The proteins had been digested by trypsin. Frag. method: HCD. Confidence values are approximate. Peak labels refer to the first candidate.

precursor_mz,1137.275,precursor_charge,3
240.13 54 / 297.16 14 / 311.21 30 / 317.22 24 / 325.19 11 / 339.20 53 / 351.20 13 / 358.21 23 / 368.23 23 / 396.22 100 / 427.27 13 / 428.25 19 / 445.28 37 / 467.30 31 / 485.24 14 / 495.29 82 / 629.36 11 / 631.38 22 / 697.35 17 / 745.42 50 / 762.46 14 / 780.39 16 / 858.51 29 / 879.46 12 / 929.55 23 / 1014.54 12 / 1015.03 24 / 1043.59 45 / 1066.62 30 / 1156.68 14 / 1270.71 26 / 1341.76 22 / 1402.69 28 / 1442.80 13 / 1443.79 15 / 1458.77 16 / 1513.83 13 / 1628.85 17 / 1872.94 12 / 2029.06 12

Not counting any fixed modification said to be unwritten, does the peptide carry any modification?
No modification to report.

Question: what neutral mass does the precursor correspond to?
3408.803 Da. Working: subtract the proton mass 1.00728 from the m/z, then multiply by 3.

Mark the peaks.
317.22 y3 +LGK; 445.28 y4 +Q; 631.38 y6 +SV; 745.42 y7 +N; 858.51 y8 +I; 929.55 y9 +A; 1043.59 y10 +N; 1270.71 y12 +NL; 1341.76 y13 +A; 1442.80 y14 +T; 1513.83 y15 +A; 1628.85 y16 +D; 325.19 b4; 396.22 b5 +A; 495.29 b6 +V; 762.46 b9 +PGI; 427.27 y4-H2O; 428.25 y4-NH3; 368.23 a5; 467.30 a6; 240.13 internal PAA; 339.20 internal VPAA; 629.36 internal PGITFL

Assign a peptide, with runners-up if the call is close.
GVPAAVPGITFLSGGQSELDATANLNAINSVQLGK
Probability: 99%